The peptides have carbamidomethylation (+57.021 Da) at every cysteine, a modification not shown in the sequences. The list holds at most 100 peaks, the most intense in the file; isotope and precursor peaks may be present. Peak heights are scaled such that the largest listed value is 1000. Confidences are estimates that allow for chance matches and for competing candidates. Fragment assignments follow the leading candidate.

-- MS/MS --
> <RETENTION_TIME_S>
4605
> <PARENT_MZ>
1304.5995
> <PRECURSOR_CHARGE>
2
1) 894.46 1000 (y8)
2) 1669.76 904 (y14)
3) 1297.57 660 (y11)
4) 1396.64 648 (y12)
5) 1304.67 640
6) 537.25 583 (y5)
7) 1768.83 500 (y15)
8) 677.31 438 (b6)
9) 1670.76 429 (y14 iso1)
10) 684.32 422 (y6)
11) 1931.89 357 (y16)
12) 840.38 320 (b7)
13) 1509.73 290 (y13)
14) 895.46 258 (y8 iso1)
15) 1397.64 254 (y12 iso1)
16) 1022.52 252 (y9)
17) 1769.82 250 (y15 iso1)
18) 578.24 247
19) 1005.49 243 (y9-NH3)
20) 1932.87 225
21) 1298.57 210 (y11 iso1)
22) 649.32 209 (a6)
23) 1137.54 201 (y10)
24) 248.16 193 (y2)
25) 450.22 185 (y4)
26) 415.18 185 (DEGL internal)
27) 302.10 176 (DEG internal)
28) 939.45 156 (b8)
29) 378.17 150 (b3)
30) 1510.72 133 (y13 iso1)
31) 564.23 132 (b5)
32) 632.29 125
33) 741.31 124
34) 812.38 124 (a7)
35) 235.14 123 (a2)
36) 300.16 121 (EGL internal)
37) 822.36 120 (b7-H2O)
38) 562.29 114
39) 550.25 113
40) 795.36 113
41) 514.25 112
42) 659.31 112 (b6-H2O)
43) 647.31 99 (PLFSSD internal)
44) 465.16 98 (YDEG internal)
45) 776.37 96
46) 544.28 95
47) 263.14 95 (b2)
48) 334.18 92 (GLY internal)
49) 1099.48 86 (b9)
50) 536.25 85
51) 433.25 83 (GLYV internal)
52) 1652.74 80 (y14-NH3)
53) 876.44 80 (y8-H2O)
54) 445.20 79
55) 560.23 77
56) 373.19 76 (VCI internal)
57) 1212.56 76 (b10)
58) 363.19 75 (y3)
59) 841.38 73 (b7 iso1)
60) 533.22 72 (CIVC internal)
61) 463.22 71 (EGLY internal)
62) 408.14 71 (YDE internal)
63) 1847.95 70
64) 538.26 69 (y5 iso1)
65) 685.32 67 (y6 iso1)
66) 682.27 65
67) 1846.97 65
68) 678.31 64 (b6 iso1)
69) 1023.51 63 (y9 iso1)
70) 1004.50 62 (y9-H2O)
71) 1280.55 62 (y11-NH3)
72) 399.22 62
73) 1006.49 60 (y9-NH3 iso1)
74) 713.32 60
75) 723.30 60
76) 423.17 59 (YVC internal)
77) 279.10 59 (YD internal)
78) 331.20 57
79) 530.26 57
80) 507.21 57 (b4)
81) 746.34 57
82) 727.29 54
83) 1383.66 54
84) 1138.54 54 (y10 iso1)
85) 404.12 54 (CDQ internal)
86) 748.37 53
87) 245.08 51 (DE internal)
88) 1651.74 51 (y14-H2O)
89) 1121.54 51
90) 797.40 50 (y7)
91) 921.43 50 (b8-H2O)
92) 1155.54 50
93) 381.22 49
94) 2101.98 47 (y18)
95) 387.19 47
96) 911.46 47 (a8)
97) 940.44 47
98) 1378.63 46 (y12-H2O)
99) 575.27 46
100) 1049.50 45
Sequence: VYDEGLYVCIVCDQPLFSSDTK (99%)
Formula: C115H174N26O39S2 | Calculated monoisotopic mass: 2607.1873 Da | Explained intensity: 79% | Bonds covered: 19 of 21 | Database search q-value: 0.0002

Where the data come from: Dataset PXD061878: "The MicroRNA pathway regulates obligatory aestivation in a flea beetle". Sampled organism(s): Psylliodes chrysocephalus. Digestion of the proteins employed trypsin. Tandem mass spectra were obtained on Q Exactive by means of HCD fragmentation.